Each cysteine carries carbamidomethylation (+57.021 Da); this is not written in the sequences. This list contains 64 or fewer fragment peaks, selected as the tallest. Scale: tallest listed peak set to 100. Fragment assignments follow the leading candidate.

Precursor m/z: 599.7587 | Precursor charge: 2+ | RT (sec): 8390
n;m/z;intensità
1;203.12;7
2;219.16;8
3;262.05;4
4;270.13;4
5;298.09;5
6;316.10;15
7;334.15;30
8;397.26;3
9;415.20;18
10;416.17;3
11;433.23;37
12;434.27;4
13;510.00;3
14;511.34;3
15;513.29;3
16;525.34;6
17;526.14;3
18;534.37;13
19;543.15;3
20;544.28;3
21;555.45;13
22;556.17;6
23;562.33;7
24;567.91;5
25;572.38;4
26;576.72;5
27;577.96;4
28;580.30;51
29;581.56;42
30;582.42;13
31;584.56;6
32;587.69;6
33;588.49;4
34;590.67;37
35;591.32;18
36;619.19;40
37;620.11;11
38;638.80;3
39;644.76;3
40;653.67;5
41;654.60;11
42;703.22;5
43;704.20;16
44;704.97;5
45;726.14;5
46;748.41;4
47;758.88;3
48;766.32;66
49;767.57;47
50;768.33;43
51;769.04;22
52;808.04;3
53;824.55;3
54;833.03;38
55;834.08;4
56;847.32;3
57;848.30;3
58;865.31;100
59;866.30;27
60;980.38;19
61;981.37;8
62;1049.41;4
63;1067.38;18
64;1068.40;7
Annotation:
ion	m/z
y_2	219.16
y_3	334.15
y_4	433.23
y_5	580.30
b_5	619.19
b_7	865.31
b_8	980.38
y_3-H2O	316.10
y_5-H2O	562.33
b_7-H2O	847.32
y_4-H2O or b_4-H2O	415.20
y_6 or b_6	766.32
b_9 or y_9	1067.38
precursor-H2O(2+)	590.67
y_4 M+1	434.27
b_5 M+1	620.11
b_7 M+1	866.30
b_8 M+1	981.37
Proposed peptide: MGDEWFVDSL [almost certain, 99%]
Modified residues: none | Chemical formula: C54H75N11O18S | Calculated monoisotopic mass: 1197.5012 Da | Mass error: +1.4 ppm | Explained intensity: 54% | Measured neutral mass: 1197.503 Da | Residues the ladder does not order: M1-W5, S9-L10

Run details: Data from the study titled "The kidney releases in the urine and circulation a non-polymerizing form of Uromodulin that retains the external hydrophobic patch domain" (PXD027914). Taxonomy: Homo sapiens. Enzymatic digestion was performed using chymotrypsin. MS2 fragmentation method: CID. Fragment m/z values are accurate only to about 0.5.